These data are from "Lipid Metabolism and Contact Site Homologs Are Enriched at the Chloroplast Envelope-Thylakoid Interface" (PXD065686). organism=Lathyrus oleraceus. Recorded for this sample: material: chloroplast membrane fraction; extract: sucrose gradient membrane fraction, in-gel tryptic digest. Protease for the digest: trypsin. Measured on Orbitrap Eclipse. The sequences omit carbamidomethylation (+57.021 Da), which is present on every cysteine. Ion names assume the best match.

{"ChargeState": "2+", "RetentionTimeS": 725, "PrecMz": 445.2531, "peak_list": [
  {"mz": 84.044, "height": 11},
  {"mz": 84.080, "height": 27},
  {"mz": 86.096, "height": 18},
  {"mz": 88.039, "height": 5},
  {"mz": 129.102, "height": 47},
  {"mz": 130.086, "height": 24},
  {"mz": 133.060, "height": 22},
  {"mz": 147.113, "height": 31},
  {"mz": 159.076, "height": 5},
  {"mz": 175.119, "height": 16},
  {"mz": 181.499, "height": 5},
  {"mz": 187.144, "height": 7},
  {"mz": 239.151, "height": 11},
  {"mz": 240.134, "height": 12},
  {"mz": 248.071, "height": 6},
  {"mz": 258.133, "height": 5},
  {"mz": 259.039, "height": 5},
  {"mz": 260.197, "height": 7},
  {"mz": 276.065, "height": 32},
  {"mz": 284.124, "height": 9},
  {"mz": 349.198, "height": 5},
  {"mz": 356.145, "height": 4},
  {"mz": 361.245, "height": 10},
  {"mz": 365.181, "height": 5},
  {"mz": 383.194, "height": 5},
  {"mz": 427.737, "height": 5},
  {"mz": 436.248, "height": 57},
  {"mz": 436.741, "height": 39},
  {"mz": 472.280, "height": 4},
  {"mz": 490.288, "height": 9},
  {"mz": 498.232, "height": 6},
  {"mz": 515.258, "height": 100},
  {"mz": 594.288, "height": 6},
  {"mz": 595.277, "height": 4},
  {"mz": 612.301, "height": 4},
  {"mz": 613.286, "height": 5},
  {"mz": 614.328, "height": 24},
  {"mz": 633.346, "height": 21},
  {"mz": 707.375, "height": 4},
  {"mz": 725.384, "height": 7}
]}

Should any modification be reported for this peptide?
No.

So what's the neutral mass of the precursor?
Taking the proton mass 1.00728 off the m/z and then multiplying by 2 gives 888.492 Da.

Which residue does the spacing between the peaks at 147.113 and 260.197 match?
The separation is 113.084, consistent with leucine or isoleucine (L/I) at residue mass 113.084.

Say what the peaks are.
147.113 y1 +K, 260.197 y2 +L, 361.245 y3 +T, 490.288 y4 +E, 129.102 y1-H2O, 130.086 y1-NH3, 472.280 y4-H2O, 383.194 b4-NH3, 612.301 b6-H2O, 613.286 b6-NH3, 725.384 b7-H2O, 436.248 precursor-H2O^2, 436.741 precursor-NH3^2, 84.044 imm. E-H2O, 84.080 imm. K-NH3, 86.096 imm. L/I, 88.039 imm. D

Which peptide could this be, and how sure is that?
{"KVGDETLK": 0.98}

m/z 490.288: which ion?
The signal at m/z 490.288 corresponds to y4, namely the last 4 residues (ETLK), charge 1+.

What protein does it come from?
NB-ARC domain-containing protein (KIW84_072796, A0A9D4ZY04, Pisum sativum), residues 319 to 326; it is shared, with other genes numbering 1.

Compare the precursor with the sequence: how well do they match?
Calculation gives m/z 445.2531, hence an error of 0.0 ppm.